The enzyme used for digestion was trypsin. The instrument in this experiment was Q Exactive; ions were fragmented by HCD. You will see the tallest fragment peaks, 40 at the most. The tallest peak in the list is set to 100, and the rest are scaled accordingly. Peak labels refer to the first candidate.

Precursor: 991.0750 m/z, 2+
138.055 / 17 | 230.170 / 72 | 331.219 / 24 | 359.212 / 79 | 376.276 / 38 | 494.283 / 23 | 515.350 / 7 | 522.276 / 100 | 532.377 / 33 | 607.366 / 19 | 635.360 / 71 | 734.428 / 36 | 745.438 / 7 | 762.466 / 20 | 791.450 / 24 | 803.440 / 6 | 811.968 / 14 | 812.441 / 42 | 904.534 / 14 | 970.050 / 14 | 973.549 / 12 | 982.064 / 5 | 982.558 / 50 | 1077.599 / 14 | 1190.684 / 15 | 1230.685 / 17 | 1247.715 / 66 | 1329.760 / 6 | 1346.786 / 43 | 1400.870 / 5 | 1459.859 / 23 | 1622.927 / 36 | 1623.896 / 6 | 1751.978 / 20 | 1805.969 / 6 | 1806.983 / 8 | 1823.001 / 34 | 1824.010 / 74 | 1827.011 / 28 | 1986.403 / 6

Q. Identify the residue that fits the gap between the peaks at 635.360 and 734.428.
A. Observed 99.068, residue mass 99.068, matched to valine (V).

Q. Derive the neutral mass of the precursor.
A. By the relation M = (m/z − 1.00728) × 2, M is 1980.135 Da.

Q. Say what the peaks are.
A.
230.170 whole tag
331.219 a_1
359.212 b_1
376.276 y_1
494.283 a_2
515.350 y_2-NH3
522.276 b_2
532.377 y_2
607.366 a_3
635.360 b_3
734.428 b_4
745.438 y_4-NH3
762.466 y_4
791.450 b_5
803.440 b_12^2
811.968 y_12^2
904.534 b_6
973.549 b_7-H2O
982.064 prec-H2O^2
982.558 prec-NH3^2
1077.599 y_7
1190.684 y_8
1230.685 y_9-NH3
1247.715 y_9
1329.760 y_10-NH3
1346.786 y_10
1459.859 y_11
1622.927 y_12

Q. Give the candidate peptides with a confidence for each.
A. [+229.1629]-EYIVGLSVETERK[+229.1629]
Conf.: 99%
Runners-up: n/a

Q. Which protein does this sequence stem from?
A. Coatomer subunit alpha (COPA, P53621), residues 1059 to 1071.

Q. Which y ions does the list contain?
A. y1, y2, y4, y7, y8, y9, y10, y11 and y12.

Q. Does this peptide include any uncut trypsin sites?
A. 1; cleavage was missed after R12.